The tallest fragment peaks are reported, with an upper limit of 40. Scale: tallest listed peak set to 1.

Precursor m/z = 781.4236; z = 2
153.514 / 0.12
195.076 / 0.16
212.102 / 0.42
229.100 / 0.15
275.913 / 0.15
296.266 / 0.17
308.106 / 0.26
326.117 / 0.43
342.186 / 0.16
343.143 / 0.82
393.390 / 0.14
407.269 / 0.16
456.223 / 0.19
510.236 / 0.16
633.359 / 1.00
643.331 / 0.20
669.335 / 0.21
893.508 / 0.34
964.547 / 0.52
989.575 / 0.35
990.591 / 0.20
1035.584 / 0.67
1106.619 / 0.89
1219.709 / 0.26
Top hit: NPMLAAALFPEFLK
How sure: 99%
Mods: none; Elemental formula: C75H116N16O18S; Calculated monoisotopic mass: 1560.8374 Da; Error: -3.1 ppm; Matched intensity: 81%; From protein: FHF complex subunit HOOK-interacting protein 1A (FHIP1A, Q05DH4); Protein's organism: Homo sapiens; Neutral mass: 1560.833 Da
Assignments: 195.076 [b2-17] | 212.102 [b2] | 229.100 [internal PM] | 326.117 [b3-17] | 342.186 [internal PML] | 343.143 [b3] | 407.269 [y3] | 456.223 [b4] | 510.236 [b5-17] | 633.359 [y5] | 669.335 [b7] | 893.508 [y7] | 964.547 [y8] | 1035.584 [y9] | 1106.619 [y10] | 1219.709 [y11]

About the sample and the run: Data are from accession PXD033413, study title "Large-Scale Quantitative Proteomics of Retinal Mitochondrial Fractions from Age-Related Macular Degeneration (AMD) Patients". The sample derives from Homo sapiens. Experimental condition: material: retinal pigment epithelium, organelle-enriched fraction; clinical group: early AMD (Minnesota Grading System stage 2). The peptides come from proteins digested with trypsin. Instrument used: Orbitrap Fusion Lumos.